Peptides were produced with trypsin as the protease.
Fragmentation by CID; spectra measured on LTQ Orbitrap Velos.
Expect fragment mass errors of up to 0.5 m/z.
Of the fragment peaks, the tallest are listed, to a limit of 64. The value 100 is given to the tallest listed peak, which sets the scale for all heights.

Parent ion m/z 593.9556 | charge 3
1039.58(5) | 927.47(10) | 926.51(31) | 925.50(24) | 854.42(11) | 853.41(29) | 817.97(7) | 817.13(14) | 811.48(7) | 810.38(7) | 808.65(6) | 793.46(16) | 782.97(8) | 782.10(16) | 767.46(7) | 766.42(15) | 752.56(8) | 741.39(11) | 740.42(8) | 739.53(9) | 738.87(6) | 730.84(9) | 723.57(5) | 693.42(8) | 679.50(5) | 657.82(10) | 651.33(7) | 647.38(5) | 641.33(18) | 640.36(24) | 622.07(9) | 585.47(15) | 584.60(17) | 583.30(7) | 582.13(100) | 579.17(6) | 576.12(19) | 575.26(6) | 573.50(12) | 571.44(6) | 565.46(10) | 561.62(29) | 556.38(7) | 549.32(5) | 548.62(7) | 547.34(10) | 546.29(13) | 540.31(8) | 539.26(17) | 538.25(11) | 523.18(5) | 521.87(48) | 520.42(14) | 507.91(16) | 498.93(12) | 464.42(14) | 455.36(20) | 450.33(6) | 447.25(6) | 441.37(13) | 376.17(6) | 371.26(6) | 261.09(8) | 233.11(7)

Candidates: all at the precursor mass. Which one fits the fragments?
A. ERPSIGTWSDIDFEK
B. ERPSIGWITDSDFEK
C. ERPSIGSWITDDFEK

A (ERPSIGTWSDIDFEK). b and y ions matched: 18 for A, 9 for B and 7 for C.

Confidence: 99%
Explained peaks:
m/z 538.25: y4+
m/z 651.33: y5+
m/z 766.42: y6+
m/z 853.41: y7+
m/z 1039.58: y8+
m/z 520.42: y8++
m/z 640.36: b6+
m/z 741.39: b7+
m/z 371.26: b7++
m/z 464.42: b8++
m/z 507.91: b9++
m/z 622.07: b11++
m/z 679.50: b12++
m/z 455.36: b8-H2O++
m/z 498.93: b9-H2O++
m/z 556.38: b10-H2O++
m/z 565.46: b10++ or b5-H2O+
m/z 767.46: y6+ isotope
m/z 854.42: y7+ isotope